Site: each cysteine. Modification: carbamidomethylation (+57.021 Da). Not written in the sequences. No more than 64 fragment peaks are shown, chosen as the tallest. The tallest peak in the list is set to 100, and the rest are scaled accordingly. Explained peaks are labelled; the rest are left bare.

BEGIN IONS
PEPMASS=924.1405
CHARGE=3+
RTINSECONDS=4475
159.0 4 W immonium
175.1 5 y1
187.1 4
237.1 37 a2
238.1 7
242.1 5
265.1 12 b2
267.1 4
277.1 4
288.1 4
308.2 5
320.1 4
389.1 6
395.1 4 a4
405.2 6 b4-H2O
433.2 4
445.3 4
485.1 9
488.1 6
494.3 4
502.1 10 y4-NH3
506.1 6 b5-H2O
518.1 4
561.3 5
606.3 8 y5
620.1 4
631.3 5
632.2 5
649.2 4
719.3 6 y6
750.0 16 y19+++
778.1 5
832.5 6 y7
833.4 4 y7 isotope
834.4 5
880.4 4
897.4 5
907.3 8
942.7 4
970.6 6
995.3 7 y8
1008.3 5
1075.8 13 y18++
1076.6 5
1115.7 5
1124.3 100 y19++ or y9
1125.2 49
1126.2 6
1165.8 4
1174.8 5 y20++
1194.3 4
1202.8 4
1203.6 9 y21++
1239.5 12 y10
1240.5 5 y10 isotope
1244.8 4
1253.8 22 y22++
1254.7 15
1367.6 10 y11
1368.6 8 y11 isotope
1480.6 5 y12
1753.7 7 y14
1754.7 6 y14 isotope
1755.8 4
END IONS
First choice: TYTGTPPISVSWIKDEYLISQSER (99%)
Modified residues: none; Molecular formula: C125H192N30O41; Calculated mass: 2769.3861 Da; Mass error: +4.9 ppm; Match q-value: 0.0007; Taxon: Homo sapiens; Peptide ends: one end was not made by the enzyme

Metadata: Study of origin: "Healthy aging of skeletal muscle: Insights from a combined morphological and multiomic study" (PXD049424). The sample was sourced from Homo sapiens. Recorded for this sample: material: skeletal muscle biopsy; clinical group: healthy (no neuromuscular disorder); extract: whole tissue protein lysate, tryptic digest. enzyme=trypsin. For these measurements the instrument was Orbitrap Fusion Lumos and fragmentation was done by HCD. Fragment m/z values are accurate only to about 0.5.